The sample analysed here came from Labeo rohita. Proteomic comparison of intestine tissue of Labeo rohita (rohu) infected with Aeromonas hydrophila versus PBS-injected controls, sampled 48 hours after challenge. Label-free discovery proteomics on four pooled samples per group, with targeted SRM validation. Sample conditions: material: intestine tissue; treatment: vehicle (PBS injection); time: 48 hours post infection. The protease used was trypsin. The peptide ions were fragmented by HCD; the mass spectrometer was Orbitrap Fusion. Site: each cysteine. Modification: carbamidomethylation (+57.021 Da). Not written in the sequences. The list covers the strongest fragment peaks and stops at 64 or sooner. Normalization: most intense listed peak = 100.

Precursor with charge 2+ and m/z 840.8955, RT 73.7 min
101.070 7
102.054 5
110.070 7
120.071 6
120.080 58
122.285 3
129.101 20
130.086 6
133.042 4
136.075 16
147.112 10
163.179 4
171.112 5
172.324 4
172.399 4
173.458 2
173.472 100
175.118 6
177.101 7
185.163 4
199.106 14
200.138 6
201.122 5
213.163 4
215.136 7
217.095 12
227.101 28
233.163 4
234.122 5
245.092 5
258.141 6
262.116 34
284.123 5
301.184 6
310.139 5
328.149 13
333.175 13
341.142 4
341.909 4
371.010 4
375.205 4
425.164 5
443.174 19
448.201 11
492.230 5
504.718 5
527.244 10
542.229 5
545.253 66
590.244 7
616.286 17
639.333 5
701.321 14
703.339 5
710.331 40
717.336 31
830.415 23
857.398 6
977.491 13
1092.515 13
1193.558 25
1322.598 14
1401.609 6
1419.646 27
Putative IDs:
* FNPETDFLTAPN[+0.9840]GEK (confidence 99%)
Molecular formula: C75H109N17O27
Mass error: +5.1 ppm
Matched intensity: 68%
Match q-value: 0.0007
Order taken from the database: F1-N2, G13-E14
Matched peaks:
y(1) 147.112
y(3) 333.175
y(4) 448.201
y(5) 545.253
y(6) 616.286
y(7) 717.336
y(8) 830.415
y(9) 977.491
y(10) 1092.515
y(11) 1193.558
y(12) 1322.598
y(13) 1419.646
y(13)^2 710.331
b(2) 262.116
y(1)-H2O 129.101
y(1)-NH3 130.086
y(2)-H2O 258.141
y(5)-H2O 527.244
y(13)-H2O^2 701.321
b(2)-NH3 245.092
a(2) 234.122
PE-CO internal 199.106
LT internal 215.136
PE internal 227.101
APN[+0.9840] internal 284.123
PET-H2O internal 310.139
PET internal 328.149
NPE internal 341.142
PETD internal 443.174
PETDF internal 590.244
immonium E 102.054
immonium F 120.080